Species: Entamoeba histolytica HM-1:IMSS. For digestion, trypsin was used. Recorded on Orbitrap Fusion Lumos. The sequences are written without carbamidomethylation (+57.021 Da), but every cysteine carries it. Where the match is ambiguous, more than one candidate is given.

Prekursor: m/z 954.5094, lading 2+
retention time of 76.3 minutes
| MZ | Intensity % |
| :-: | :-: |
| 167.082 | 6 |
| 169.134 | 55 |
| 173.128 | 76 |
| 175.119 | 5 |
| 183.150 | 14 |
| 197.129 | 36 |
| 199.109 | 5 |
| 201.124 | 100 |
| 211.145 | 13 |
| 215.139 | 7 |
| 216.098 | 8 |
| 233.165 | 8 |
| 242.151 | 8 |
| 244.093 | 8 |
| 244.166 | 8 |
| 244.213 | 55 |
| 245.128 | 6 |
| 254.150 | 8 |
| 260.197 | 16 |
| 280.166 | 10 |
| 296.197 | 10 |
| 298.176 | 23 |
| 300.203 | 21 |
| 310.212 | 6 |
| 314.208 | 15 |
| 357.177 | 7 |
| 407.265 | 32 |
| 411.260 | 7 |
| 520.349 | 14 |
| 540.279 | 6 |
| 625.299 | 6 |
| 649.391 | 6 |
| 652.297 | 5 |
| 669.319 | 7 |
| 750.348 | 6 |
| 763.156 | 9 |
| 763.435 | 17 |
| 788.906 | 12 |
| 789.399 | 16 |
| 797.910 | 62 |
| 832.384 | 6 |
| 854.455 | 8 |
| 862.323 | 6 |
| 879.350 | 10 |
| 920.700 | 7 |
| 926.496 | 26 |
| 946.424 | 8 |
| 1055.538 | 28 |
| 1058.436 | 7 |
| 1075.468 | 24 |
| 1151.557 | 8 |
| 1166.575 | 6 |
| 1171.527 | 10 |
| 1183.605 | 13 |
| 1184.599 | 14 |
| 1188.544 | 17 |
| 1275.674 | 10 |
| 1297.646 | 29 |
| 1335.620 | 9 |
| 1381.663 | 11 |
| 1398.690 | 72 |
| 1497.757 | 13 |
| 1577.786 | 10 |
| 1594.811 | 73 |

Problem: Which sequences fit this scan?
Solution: SILPVTNQEYNEIFIK (very strong)

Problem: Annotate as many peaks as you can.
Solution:
201.12 → b2
173.13 → a2
1594.81 → y13
1398.69 → y11
797.91 → y13(2+)
169.13 → internal PV-CO
197.13 → internal PV
407.27 → y3
1297.65 → y10
1055.54 → y8
926.50 → y7
298.18 → internal PVT
763.44 → y6
260.20 → y2
789.40 → y13-NH3(2+)
314.21 → b3
520.35 → y4
1184.60 → y9 isotope
183.15 → internal LP-CO
1183.61 → y9
1497.76 → y12
211.15 → internal LP
788.91 → y13-H2O(2+)
1381.66 → y11-NH3
280.17 → internal PVT-H2O
1577.79 → y13-NH3
296.20 → b3-H2O
216.10 → internal TN
244.09 → internal NE
854.46 → y14(2+)
411.26 → b4
669.32 → internal PVTNQE
357.18 → internal NEI
1166.58 → y9-NH3
310.21 → internal LPV
540.28 → internal PVTNQ
649.39 → y5

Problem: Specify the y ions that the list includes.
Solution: y2, y3, y4, y5, y6, y7, y8, y9, y10, y11, y12, y13 and y14.

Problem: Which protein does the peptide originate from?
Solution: Importin alpha re-exporter, putative (EHI_111750, C4M573), residues 441 to 456.

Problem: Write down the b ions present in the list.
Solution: b2, b3 and b4.

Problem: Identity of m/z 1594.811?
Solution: The annotation at m/z 1594.811 is y13, which stands for the last 13 residues (PVTNQEYNEIFIK), charge 1+.